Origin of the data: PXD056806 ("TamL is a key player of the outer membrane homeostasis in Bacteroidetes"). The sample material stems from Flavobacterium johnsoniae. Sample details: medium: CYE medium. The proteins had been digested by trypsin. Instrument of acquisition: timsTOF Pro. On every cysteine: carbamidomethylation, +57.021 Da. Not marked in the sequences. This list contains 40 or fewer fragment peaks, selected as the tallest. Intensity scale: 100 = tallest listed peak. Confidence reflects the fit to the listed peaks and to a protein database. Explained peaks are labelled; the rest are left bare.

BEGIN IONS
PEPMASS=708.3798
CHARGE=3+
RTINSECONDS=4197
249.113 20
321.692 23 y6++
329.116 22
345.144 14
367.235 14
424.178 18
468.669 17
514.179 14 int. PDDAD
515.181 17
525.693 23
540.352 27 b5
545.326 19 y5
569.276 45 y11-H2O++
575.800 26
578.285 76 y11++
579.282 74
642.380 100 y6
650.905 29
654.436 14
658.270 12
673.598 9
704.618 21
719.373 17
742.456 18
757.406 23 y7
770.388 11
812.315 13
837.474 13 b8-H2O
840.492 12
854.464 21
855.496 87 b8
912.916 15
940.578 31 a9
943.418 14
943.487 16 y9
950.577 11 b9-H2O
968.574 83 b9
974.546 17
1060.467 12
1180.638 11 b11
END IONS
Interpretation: KINAILSDLPDDADPPSLTK
ID confidence: 90%
Modifications: none
Monoisotopic mass: 2122.1158 Da
Organism: Flavobacterium johnsoniae
Observed mass: 2122.118 Da